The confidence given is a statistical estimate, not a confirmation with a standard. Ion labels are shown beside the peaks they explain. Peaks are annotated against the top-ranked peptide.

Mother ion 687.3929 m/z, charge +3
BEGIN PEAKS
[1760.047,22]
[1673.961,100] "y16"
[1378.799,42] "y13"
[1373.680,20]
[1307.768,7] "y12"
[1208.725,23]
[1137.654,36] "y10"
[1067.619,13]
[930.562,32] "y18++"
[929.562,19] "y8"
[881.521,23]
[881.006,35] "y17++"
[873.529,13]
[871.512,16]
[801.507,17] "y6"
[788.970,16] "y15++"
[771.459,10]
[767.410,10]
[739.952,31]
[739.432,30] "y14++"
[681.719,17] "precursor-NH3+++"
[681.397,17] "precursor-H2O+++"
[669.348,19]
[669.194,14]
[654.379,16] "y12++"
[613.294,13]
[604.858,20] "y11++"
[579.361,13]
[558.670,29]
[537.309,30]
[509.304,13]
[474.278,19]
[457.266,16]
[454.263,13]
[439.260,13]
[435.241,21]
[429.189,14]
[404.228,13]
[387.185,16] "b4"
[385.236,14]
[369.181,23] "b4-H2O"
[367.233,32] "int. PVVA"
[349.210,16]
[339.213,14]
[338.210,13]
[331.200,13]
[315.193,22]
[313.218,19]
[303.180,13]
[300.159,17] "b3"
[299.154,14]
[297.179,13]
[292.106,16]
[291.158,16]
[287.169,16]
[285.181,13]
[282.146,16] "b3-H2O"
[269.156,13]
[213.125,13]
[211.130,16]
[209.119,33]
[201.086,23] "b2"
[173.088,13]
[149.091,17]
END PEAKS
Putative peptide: EAVSPVVAVAAHGAWLTLIR - very high
Precursor error: -0.5 ppm; Bond coverage: 11 of 19; Observed mass: 2059.157 Da

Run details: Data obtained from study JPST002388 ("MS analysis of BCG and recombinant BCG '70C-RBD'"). Experimental condition: organism: Mycobacterium bovis BCG; medium: Sauton medium; extract: SDS-PAGE gel band, in-gel trypsin digest. Peptides were generated by digestion with trypsin. Mass spectrometer: TripleTOF 5600.